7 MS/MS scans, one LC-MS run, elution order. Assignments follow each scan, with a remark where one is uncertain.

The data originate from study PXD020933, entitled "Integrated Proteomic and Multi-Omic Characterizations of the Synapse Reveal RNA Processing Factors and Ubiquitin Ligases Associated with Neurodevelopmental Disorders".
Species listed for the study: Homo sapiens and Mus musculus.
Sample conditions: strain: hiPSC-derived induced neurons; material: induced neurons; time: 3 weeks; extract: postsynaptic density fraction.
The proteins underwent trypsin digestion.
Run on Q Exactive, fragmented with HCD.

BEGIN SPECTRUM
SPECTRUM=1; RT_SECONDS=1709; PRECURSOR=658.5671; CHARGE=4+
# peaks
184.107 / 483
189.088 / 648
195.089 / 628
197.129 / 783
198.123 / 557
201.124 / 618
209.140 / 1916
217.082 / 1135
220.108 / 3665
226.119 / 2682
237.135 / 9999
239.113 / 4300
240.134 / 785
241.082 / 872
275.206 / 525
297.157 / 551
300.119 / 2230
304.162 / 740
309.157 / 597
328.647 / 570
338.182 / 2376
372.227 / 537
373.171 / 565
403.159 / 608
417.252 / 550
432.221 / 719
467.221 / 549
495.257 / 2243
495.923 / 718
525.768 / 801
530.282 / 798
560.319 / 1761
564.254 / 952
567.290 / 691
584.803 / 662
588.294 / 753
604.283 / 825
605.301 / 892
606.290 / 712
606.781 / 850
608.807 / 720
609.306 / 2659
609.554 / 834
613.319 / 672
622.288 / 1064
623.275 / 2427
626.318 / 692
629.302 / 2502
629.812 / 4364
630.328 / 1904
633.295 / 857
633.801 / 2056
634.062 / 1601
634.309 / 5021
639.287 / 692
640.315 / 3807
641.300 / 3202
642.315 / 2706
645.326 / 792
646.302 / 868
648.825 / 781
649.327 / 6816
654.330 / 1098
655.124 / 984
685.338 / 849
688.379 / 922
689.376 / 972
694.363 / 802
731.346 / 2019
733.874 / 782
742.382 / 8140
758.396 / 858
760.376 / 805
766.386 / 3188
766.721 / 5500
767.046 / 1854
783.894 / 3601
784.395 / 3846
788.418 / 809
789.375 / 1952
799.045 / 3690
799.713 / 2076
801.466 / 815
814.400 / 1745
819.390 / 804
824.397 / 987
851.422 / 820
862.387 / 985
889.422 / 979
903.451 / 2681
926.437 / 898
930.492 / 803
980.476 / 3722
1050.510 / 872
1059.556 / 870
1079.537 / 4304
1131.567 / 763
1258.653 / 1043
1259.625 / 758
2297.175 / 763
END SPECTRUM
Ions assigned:
* 237.135 = b2
* 742.382 = y12++
* 629.812 = y10++
* 784.395 = y13-H3PO4++ isotope
* 980.476 = y16-NH3++
* 799.045 = y20+++
* 783.894 = y13-H3PO4++
* 623.275 = b11++
* 495.257 = y12+++
* 633.801 = y21++++
* 209.140 = a2
* 560.319 = y4
* 634.062 = precursor-H3PO4++++
* 1258.653 = y10
* 889.422 = y14++
* 688.379 = y5
* 1050.510 = b10-H3PO4
* 1059.556 = y8
* 685.338 = y11-NH3++
* 801.466 = y6
* 930.492 = y7
* 525.768 = b10-H3PO4++
* 530.282 = y8++
* 733.874 = y12-NH3++
* 2297.175 = y20-H3PO4
* 304.162 = y2
* 432.221 = y3
* 297.157 = PQA internal
Peptide: VHSESDKAIT(+79.97)PQAQEELQKQER - 0.75; VHSES(+79.97)DKAITPQAQEELQKQER - 0.10; VHS(+79.97)ESDKAITPQAQEELQKQER - 0.10
Same sequence; the site is what is uncertain.

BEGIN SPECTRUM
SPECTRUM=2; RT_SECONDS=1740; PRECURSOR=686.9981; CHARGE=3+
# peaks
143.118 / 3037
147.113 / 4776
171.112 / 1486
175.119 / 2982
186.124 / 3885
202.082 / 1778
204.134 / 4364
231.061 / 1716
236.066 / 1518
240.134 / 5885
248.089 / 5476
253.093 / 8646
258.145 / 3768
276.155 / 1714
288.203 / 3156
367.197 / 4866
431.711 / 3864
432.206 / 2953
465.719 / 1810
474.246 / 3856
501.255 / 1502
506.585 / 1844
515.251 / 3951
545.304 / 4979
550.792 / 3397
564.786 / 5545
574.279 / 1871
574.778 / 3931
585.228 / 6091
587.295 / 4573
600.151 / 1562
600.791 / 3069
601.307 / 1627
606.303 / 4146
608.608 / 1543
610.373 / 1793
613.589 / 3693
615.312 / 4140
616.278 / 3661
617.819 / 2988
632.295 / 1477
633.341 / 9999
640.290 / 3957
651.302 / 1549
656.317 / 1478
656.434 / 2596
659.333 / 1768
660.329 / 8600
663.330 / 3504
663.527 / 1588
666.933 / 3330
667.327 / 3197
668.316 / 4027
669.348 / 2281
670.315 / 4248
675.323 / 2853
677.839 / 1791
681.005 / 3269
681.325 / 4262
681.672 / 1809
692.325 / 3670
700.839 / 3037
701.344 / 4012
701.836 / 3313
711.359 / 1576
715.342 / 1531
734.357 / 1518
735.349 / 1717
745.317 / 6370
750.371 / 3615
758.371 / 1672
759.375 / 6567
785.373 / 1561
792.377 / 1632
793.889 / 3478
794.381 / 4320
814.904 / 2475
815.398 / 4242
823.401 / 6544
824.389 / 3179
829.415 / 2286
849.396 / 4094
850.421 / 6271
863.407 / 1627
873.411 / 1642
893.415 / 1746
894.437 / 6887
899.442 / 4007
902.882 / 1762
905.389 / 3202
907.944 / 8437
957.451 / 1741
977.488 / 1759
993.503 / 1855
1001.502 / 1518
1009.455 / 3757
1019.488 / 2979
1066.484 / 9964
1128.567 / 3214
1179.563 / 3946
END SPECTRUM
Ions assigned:
* 1066.484 = y9
* 660.329 = y5
* 894.437 = y7
* 823.401 = y6
* 240.134 = b2-H2O
* 545.304 = y4
* 681.325 = b6
* 1179.563 = y10
* 574.778 = b11-NH3++
* 431.711 = b8-H2O++
* 258.145 = b2
* 1009.455 = y8
* 663.330 = b6-H2O
* 681.005 = precursor-H2O+++
* 288.203 = y2
* 175.119 = y1
* 432.206 = b8-NH3++
* 574.279 = b11-H2O++
* 993.503 = b9
* 735.349 = b7-NH3
* 758.371 = y13++
* 863.407 = b8-NH3
* 734.357 = b7-H2O
Peptide: Q(+0.98)KQASHAQLGDAYDQEIR - 0.55; QKQ(+0.98)ASHAQLGDAYDQEIR - 0.30
Same sequence; the site is what is uncertain.

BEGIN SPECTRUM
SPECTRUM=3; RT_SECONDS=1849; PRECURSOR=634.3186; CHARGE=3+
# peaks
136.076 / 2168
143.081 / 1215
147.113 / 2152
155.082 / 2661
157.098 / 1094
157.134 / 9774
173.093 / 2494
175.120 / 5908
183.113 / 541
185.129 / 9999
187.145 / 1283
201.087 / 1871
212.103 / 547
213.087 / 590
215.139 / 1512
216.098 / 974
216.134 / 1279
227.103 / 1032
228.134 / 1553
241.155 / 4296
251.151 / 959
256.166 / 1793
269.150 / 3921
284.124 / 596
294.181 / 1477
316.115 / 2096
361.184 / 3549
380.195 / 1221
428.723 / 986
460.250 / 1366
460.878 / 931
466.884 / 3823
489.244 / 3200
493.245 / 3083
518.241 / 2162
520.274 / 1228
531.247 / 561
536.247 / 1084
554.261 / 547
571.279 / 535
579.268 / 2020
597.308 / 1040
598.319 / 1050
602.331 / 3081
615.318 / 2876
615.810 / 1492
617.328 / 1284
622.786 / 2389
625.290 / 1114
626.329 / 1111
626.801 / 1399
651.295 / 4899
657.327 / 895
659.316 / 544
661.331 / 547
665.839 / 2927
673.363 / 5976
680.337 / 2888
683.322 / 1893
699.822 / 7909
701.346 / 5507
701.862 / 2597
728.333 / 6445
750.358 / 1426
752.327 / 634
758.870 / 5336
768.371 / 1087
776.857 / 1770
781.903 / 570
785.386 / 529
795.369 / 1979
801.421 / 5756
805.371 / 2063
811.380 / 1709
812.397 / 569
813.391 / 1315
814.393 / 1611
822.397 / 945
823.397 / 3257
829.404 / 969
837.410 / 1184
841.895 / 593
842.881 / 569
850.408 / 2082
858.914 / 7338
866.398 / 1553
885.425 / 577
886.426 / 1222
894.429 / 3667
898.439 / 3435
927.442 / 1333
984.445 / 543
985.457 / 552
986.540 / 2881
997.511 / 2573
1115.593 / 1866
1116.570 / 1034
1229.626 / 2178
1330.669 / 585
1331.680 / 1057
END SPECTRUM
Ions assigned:
* 185.129 = b2
* 157.134 = a2
* 858.914 = y15++
* 673.363 = y6
* 175.120 = y1
* 801.421 = y7
* 758.870 = y13++
* 894.429 = y16++
* 361.184 = y3
* 823.397 = y14++
* 489.244 = y4
* 602.331 = y5
* 665.839 = y11++
* 986.540 = y8
* 615.318 = y10++
* 155.082 = AT-H2O internal
* 173.093 = AT internal
* 1229.626 = y10
* 316.115 = AED internal
* 850.408 = y15-NH3++
* 201.087 = AE internal
* 1115.593 = y9
* 256.166 = b3
* 814.393 = y14-H2O++
* 750.358 = y13-NH3++
* 143.081 = AA internal
* 216.098 = TN internal
* 657.327 = y11-NH3++
* 1330.669 = y11
* 885.425 = y16-H2O++
* 571.279 = b6
Peptide: LAAEDATNEK(+57.02)QALQGER - 0.90
Stretches of unproven order: D5-A6, G15-E16

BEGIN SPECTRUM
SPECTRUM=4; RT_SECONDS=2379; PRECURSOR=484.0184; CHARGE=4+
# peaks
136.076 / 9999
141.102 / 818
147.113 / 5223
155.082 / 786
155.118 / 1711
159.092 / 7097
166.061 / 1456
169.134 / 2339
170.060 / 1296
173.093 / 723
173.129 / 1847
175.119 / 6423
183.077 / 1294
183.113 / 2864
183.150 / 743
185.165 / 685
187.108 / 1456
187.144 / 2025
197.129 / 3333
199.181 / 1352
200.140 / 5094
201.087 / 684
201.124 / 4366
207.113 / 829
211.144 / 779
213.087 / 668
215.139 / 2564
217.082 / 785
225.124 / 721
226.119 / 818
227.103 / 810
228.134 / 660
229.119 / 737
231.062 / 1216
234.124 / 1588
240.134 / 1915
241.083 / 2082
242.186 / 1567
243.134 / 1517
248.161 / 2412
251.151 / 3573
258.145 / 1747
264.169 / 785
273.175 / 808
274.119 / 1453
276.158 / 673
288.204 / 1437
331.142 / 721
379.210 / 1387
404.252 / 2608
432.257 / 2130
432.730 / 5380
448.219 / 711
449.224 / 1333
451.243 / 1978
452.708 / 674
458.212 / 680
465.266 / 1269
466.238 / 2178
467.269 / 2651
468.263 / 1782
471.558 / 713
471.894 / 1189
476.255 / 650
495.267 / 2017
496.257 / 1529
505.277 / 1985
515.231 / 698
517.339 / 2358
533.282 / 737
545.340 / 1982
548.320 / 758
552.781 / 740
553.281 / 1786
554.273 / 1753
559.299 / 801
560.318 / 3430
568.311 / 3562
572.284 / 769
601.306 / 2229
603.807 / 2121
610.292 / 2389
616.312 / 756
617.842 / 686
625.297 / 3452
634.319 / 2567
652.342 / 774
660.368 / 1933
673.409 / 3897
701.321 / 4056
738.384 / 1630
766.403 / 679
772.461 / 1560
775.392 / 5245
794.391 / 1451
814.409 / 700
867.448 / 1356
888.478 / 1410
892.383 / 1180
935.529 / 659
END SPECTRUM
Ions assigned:
* 136.076 = imm. Y
* 175.119 = y1
* 673.409 = y5
* 568.311 = y9++
* 560.318 = y4
* 432.257 = y3
* 495.267 = y8-NH3++
* 468.263 = y7++
* 242.186 = b2
* 772.461 = y6
* 379.210 = y9+++
* 559.299 = y9-H2O++
* 572.284 = b10-NH3++
* 617.842 = y10++
* 935.529 = y7
Peptide: LKETEPVEAYVIQKER via the M+1 peak - 0.99
Stretches of unproven order: L1-K2, E3-P6, E8-A9, K14-E15

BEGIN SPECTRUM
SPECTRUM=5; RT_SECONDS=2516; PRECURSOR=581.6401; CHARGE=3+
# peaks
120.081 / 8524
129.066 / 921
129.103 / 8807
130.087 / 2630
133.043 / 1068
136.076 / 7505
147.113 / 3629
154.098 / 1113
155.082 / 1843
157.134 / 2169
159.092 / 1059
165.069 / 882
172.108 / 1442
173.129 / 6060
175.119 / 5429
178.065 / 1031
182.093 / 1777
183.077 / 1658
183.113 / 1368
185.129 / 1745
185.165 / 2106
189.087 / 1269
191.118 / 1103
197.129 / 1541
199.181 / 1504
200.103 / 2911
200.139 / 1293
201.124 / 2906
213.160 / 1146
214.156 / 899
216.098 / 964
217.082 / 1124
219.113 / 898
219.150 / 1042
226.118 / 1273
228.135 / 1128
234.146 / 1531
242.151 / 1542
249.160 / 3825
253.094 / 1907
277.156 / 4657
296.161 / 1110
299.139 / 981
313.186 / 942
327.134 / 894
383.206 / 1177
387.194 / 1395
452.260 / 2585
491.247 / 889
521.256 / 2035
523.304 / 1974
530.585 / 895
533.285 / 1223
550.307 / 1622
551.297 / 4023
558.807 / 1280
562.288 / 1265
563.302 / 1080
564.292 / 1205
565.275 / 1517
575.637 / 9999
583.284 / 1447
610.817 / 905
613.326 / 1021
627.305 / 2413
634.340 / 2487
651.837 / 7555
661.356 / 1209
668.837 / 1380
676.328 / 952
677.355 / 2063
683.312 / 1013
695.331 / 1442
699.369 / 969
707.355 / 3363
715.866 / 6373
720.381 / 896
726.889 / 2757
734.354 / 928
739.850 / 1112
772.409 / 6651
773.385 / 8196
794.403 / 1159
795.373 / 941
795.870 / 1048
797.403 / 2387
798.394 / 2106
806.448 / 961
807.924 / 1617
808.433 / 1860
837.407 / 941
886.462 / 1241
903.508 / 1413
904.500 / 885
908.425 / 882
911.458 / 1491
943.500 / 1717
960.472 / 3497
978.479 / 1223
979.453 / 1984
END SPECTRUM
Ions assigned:
* 575.637 = precursor-H2O+++
* 651.837 = y11++
* 772.409 = y13++
* 715.866 = y12++
* 175.119 = y1
* 707.355 = y12-NH3++
* 200.103 = b2
* 627.305 = b6
* 182.093 = b2-H2O
* 183.077 = b2-NH3
* 807.924 = y14++
* 172.108 = a2
* 668.837 = b12-H2O++
* 558.807 = y9++
* 661.356 = y5
* 383.206 = b7-H2O++
* 296.161 = b3-NH3
* 313.186 = b3
Peptide: QALQGEREGLE(+14.02)ETLR - 0.40; QALQGEREGLEE(+14.02)TLR - 0.40
Same sequence; the site is what is uncertain.

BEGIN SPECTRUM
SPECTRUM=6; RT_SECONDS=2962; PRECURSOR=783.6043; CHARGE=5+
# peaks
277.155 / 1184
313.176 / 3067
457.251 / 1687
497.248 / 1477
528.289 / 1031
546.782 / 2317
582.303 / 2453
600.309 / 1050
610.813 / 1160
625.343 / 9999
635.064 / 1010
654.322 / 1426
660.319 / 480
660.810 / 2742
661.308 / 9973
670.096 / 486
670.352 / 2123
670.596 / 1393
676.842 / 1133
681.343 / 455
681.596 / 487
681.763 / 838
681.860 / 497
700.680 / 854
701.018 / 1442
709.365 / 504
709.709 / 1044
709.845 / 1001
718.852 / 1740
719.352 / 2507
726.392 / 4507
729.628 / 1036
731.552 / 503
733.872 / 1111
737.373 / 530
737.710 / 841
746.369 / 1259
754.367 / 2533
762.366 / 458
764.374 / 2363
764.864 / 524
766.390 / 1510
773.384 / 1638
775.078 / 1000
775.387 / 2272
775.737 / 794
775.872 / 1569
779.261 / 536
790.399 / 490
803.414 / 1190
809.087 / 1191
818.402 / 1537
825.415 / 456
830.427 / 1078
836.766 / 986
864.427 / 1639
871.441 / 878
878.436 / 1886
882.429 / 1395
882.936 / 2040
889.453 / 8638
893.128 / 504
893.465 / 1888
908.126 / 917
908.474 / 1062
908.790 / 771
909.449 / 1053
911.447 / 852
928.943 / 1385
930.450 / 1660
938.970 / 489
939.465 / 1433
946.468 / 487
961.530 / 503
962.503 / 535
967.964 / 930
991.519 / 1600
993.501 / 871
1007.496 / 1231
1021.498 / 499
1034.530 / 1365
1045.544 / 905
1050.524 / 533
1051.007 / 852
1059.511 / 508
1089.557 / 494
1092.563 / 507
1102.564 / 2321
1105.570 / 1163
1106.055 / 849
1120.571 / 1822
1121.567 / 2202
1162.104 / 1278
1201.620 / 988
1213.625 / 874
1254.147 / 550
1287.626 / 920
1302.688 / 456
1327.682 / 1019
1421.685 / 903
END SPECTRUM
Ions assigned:
* 625.343 = y7
* 889.453 = y9
* 726.392 = y8
* 313.176 = y7++
* 754.367 = b15++
* 719.352 = b14++ isotope
* 582.303 = b11++
* 1102.564 = y12
* 546.782 = b10++
* 882.936 = b18++ isotope
* 893.465 = y19-NH3++
* 718.852 = b14++
* 457.251 = y5
* 930.450 = b19-NH3++
* 818.402 = b17++
* 497.248 = b9++
* 939.465 = b19++ isotope
* 654.322 = b13++
* 882.429 = b18++
* 1162.104 = b23++
* 1007.496 = b20++
* 1105.570 = b22++
* 610.813 = b12++
* 528.289 = y6
* 709.845 = b14-H2O++
* 775.078 = b23+++
* 1045.544 = y11
* 871.441 = y9-H2O
* 993.501 = b9
* 737.710 = b22+++ isotope
* 1254.147 = b25-H2O++
* 737.373 = b22+++
* 1092.563 = b10
* 709.365 = y8-NH3
* 938.970 = b19++
Peptide: APAPHRYEAVAGSEAGAQLHPVITTQSAGGVYTPAGPGAR via the M+1 peak - 0.95
Stretches of unproven order: A1-A9, G16-A17, P21-V22, T24-A28, G30-V31, G36-R40

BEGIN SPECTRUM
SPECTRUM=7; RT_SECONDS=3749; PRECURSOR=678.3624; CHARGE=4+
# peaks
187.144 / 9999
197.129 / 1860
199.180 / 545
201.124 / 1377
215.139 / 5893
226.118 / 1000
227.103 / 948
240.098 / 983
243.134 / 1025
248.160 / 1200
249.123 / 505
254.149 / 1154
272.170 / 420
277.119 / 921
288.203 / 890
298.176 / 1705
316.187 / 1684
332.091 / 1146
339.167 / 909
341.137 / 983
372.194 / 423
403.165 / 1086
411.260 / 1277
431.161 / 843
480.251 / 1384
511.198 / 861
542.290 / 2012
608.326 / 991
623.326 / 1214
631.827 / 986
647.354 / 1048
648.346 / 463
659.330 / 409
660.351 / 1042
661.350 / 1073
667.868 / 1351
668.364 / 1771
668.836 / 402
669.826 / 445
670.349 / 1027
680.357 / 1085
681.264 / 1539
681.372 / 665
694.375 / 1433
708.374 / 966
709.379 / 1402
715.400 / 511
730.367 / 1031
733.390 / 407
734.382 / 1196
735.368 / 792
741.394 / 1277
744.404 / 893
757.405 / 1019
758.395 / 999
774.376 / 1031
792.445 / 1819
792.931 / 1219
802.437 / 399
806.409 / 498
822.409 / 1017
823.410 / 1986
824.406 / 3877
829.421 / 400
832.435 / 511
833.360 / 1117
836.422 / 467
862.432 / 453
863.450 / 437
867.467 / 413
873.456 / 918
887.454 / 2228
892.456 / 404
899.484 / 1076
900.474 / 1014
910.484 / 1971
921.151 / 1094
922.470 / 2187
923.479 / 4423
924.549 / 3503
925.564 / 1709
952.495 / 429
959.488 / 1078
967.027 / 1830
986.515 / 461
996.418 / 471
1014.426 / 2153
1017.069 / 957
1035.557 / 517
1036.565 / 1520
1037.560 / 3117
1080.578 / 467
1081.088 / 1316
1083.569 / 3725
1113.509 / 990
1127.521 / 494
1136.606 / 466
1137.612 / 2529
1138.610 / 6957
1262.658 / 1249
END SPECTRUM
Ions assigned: no assignments
Peptide: unknown